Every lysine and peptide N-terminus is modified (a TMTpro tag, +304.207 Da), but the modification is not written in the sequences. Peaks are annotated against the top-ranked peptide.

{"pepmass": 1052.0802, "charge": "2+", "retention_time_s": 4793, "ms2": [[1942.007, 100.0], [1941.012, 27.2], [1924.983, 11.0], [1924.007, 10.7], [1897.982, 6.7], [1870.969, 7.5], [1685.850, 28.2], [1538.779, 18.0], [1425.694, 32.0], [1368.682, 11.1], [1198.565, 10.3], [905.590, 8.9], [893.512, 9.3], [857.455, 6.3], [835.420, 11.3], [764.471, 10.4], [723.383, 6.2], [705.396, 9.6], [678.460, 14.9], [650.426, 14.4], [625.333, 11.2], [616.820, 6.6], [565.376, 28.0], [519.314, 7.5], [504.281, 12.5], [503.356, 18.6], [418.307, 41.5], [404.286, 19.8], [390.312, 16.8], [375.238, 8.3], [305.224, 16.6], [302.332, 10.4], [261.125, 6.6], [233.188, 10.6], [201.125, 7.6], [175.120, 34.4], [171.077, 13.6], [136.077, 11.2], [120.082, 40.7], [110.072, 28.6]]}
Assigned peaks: 120.082 imm(F); 175.120 y1+; 375.238 y3+; 504.281 y4+; 565.376 b2+; 678.460 b3+; 835.420 y7+; 905.590 b6+; 1198.565 y10+; 1368.682 y12+; 1425.694 y13+; 1538.779 y14+; 1685.850 y15+
Hits:
#1 LFIGGLSFETTEESLR: 99%
Calculated mass: 2102.1220 Da; Precursor error: +11.3 ppm; Bond coverage: 9 of 15; Observed mass: 2102.146 Da; Residues whose order the peaks leave open: G5-L6, S7-E9, T10-E12, S14-L15

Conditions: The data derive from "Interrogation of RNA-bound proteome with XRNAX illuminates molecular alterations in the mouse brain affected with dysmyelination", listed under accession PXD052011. The specimen is from Mus musculus. Conditions of this sample: material: whole brain. Peptides were generated by digestion with trypsin. Precursors were fragmented using HCD; instrument: Q Exactive HF-X.